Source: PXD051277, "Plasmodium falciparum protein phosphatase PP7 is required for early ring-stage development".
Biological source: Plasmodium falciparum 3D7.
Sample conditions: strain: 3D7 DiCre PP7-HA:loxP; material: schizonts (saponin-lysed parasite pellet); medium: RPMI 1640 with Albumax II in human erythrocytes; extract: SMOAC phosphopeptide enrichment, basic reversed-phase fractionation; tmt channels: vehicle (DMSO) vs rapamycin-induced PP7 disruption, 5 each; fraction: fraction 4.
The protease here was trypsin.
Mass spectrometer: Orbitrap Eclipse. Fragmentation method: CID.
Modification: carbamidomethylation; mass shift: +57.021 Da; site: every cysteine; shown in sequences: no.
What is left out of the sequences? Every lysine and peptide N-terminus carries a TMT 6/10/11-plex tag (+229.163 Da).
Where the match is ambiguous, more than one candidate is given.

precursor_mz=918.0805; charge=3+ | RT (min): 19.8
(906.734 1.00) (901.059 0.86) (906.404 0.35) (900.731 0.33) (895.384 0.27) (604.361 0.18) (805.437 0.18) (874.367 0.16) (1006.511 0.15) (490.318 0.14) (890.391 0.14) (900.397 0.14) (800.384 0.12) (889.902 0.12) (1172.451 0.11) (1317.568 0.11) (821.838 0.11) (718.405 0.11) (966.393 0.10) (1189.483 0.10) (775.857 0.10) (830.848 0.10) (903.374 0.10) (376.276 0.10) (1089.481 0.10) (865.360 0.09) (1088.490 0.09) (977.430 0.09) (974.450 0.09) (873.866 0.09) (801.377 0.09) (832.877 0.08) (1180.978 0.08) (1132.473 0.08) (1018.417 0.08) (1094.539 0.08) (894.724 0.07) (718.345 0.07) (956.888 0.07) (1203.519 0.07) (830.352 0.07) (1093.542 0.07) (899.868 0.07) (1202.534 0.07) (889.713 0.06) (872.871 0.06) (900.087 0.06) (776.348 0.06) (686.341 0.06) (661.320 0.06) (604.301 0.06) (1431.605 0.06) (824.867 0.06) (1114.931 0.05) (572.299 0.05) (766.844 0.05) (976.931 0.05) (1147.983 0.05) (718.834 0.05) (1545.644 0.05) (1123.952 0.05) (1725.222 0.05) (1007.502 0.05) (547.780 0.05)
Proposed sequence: NNNNNSSNNN[Deamidated]NNNSSNSNNNK
How sure: 35%
Runners-up: NNNNNSSNN[Deamidated]NNNNSSNSNNNK, probability 30%; NNNNNSSN[Deamidated]NNNNNSSNSNNNK, probability 20%; NNNNNSSNNNN[Deamidated]NNSSNSNNNK, probability 10%
Protein match: HECT-type E3 ubiquitin transferase (PF3D7_0826100, Q8IB94)
Species: Plasmodium falciparum
Fragment ions, taking the likeliest candidate: 604.361: y3, 805.437: y5, 1006.511: y7, 490.318: y2, 800.384: b5, 889.902: y14²⁺, 1317.568: b10, 718.405: y4, 775.857: y12²⁺, 376.276: y1, 1088.490: b8, 977.430: y16²⁺ isotope, 974.450: b7, 832.877: y13²⁺, 1094.539: y8 isotope, 718.345: y11²⁺, 1093.542: y8, 1202.534: b9, 686.341: b4, 661.320: y10²⁺, 604.301: y9²⁺, 1431.605: b11, 572.299: b3, 766.844: y12-H2O²⁺, 976.931: y16²⁺, 1147.983: y19²⁺, 1545.644: b12